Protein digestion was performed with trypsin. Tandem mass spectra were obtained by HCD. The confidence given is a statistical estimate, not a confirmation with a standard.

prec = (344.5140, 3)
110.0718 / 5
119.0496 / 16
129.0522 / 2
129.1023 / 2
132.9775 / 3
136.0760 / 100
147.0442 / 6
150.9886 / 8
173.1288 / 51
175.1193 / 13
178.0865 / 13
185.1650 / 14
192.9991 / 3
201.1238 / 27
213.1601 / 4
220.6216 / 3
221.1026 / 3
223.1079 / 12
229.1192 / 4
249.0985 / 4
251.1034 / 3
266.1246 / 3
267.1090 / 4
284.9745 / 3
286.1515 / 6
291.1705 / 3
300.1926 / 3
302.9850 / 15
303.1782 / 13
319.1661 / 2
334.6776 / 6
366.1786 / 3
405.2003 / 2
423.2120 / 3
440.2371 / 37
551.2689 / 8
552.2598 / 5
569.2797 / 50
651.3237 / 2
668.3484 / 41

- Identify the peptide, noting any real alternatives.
  YSLVEHQR (99%)

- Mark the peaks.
  Imm-H 110.0718
Imm-Y 136.0760
internal SL-CO 173.1288
y1 175.1193
internal LV-CO 185.1650
internal SL 201.1238
internal LV 213.1601
y3++ 220.6216
a2 223.1079
internal VE 229.1192
internal EH-H2O 249.0985
b2 251.1034
internal HQ 266.1246
internal EH 267.1090
y2-NH3 286.1515
internal SLV 300.1926
y2 303.1782
y5++ 334.6776
internal VEH 366.1786
y3-NH3 423.2120
y3 440.2371
y4-H2O 551.2689
y4 569.2797
y5-NH3 651.3237
y5 668.3484